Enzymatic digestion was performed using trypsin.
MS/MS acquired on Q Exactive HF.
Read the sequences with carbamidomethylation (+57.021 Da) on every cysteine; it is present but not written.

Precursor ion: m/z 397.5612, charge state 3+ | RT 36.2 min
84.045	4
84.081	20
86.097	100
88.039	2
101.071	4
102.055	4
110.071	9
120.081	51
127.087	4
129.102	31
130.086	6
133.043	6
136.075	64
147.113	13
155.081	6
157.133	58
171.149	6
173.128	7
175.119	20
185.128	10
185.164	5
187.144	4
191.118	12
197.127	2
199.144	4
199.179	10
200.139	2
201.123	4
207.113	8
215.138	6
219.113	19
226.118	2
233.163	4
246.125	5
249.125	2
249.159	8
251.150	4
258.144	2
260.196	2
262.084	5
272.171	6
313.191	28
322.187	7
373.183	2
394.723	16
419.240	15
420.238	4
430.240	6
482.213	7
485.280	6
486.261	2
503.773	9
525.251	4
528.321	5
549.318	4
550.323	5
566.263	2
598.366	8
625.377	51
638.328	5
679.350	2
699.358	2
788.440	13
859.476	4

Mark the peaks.
y1	175.119
y2	272.171
y4	528.321
y5	625.377
y5 2+	313.191
y6	788.440
y6 2+	394.723
y7	859.476
y7 2+	430.240
y8 2+	503.773
b2	185.128
a2	157.133
int FA-CO	191.118
int FA	219.113
int PQ	226.118
imm. Q-NH3	84.045
imm. K-NH3	84.081
imm. L/I	86.097
imm. Q	101.071
imm. F	120.081
imm. Y	136.075

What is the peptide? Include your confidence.
1. AIFAYPQKPR | 99%

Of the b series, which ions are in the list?
b2.

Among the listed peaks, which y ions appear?
y1, y2, y4, y5, y6, y7 and y8.